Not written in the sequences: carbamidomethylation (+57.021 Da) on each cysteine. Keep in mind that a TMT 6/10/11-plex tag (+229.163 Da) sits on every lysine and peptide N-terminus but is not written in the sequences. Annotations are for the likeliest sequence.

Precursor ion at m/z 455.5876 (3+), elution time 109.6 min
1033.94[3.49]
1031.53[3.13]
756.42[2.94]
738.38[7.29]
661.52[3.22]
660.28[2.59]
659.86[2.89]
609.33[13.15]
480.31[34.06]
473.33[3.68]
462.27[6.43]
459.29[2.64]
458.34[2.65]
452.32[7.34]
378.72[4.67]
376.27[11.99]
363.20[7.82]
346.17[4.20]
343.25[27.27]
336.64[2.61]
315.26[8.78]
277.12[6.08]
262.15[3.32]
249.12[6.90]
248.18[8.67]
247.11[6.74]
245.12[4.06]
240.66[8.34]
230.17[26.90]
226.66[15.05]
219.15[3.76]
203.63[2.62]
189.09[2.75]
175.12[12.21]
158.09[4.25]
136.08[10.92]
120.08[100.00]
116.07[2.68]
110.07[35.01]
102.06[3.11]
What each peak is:
120.08,F immonium
110.07,H immonium
480.31,b2
343.25,b1
230.17,cleaved tag
609.33,y5
175.12,y1
315.26,a1
240.66,b2++
363.20,y3
452.32,a2
738.38,y6
249.12,int FE-CO
462.27,y4
277.12,int FE
378.72,b4++
158.09,y1-NH3
346.17,y3-NH3
245.12,y2-NH3
262.15,y2
102.06,E immonium
756.42,b4
189.09,int TS
Sequence: LHFEFVTSR
Match confidence: 99%
Mods: only the fixed ones | Theoretical neutral mass: 1363.7451 Da | Mass error: -3.0 ppm | Protein match: RAB6A-GEF complex partner protein 2 (Rgp1, Q8BHT7) | Organism: Mus musculus | Residues whose order the peaks leave open: none

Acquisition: The sample material stems from Mus musculus. Recorded for this sample: material: primary lung fibroblasts; tmt channels: control, hypoosmotic, hyperosmotic, low temperature, high temperature (duplicates) mixed in one run. The enzyme used for digestion was trypsin. How were the spectra acquired? On Q Exactive, using HCD.